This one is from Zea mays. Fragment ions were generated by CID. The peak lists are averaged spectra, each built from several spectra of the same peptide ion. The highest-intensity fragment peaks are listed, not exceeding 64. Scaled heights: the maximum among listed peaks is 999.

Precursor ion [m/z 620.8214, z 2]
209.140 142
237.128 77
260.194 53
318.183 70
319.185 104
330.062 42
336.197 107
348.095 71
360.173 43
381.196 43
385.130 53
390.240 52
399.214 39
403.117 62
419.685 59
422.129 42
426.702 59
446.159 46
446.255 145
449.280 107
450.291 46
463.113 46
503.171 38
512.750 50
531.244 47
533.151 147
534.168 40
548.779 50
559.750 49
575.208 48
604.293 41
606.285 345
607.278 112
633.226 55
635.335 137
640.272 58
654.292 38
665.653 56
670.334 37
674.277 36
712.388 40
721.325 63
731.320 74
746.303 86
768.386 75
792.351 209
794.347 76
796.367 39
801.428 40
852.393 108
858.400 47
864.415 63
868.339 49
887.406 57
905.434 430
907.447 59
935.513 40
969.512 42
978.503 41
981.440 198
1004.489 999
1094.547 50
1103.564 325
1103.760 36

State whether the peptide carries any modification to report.
Yes. Modification(s): carbamidomethylation on C7.

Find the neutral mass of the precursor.
1239.628 Da, the result of (m/z minus 1.00728) times 2.

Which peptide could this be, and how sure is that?
HVVIADC(+57.02)GELK (confidence 0.99)

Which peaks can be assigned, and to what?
{"a2": 209.140, "b2": 237.128, "y2": 260.194, "b6²⁺": 318.183, "b3": 336.197, "internal VIAD": 399.214, "b8²⁺": 426.702, "y4": 446.255, "b4": 449.280, "b4 iso1": 450.291, "y5": 606.285, "b6": 635.335, "y6": 721.325, "y7": 792.351, "b8": 852.393, "y8-H2O": 887.406, "y8": 905.434, "b9": 981.440, "y9": 1004.489, "b10": 1094.547, "y10": 1103.564}

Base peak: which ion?
The identity of the m/z 1004.489 peak is y9: the last 9 residues (VIADCGELK), charge 1+.

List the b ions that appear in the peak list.
b2, b3, b4, b6, b8, b9 and b10.